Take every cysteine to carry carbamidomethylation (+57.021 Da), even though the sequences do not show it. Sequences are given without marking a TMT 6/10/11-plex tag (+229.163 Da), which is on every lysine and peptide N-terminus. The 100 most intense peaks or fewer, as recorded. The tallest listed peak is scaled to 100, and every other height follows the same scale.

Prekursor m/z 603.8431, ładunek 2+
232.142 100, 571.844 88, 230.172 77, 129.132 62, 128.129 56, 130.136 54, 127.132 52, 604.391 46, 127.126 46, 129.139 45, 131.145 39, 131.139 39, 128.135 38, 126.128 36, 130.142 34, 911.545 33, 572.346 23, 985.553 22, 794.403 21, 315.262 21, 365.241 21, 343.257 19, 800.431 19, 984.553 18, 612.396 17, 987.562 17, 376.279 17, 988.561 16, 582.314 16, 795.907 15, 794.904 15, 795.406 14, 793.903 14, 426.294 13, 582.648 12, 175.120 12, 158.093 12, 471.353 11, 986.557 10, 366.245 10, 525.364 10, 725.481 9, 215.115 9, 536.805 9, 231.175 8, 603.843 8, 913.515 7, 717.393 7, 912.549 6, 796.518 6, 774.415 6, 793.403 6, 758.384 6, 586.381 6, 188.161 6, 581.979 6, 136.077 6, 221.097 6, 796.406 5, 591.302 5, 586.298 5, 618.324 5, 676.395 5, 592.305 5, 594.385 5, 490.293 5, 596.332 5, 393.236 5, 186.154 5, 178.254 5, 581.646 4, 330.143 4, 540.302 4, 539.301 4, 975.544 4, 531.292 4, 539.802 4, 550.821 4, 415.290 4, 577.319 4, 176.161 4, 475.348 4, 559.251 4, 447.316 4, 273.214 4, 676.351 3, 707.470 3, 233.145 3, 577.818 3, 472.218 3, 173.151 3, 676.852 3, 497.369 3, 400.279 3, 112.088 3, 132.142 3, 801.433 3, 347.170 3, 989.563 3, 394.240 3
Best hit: LM(+15.99)VSLADGR - high, 99%
Modifications: oxidation on M2 | Chemical formula: C48[13C]4H92N13[15N]O16S | Mass error: +6.3 ppm | Bond coverage: 7 of 8 | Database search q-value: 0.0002
Ions assigned: imm R-17 = 112.088, tag reporter = 126.128, tag reporter = 127.126, tag reporter = 127.132, tag reporter = 128.129, tag reporter = 128.135, tag reporter = 129.132, tag reporter = 129.139, tag reporter = 130.136, tag reporter = 130.142, tag reporter = 131.139, tag reporter = 131.145, tag reporter iso1 = 132.142, y1-17 = 158.093, y1 = 175.120, y2-17 = 215.115, cleaved tag = 230.172, cleaved tag iso1 = 231.175, y2 = 232.142, y2 iso1 = 233.145, a1 = 315.262, y3-17 = 330.143, b1 = 343.257, y3 = 347.170, b2-64 = 426.294, b2 = 490.293, b3-64 = 525.364, y5 = 531.292, prec-64^2 = 571.844, prec-64^2 iso1 = 572.346, prec^2 = 603.843, b4-64 = 612.396, y6 = 618.324, b4 = 676.395, y7 = 717.393, b5-64 = 725.481, b6-64 = 796.518, y8-64 = 800.431, y8-64 iso1 = 801.433, b7-64 = 911.545, b7-64 iso1 = 912.549, b7 = 975.544

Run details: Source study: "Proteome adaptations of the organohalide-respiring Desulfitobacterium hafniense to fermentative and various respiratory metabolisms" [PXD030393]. The sample originates from Desulfitobacterium hafniense DCB-2. Conditions of this sample: strain: DCB-2; material: cells; extract: OFF-Gel peptide fraction; fraction: 07. The peptides come from proteins digested with trypsin. The spectra come from Orbitrap Fusion Lumos, and fragmentation was by HCD.